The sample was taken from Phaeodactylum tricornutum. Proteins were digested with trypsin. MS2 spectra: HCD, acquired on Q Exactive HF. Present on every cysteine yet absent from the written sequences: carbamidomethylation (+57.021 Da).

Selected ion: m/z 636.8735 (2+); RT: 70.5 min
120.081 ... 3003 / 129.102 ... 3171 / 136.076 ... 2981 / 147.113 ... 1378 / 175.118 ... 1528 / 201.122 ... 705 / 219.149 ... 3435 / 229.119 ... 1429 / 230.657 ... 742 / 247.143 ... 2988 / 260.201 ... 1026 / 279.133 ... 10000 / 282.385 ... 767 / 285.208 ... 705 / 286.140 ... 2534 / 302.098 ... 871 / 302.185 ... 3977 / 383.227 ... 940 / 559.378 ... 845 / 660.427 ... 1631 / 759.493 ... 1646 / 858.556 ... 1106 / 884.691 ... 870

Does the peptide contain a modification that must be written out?
No modification to report.

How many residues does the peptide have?
It has 12 residues.

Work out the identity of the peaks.
129.102	y1-H2O+
147.113	y1+
201.122	a2+
229.119	b2+
260.201	y2+
286.140	b3+
302.098	internal DGE
559.378	y5+
660.427	y6+
759.493	y7+
858.556	y8+

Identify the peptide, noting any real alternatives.
LDGEVVTLSVIK 0.99

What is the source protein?
Pyruvate kinase (PK4a, B7FZG0), residues 11 to 22.

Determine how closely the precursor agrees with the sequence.
Using the theoretical m/z of 636.8741, one obtains an error of -1.0 ppm.

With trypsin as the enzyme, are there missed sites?
No site was missed.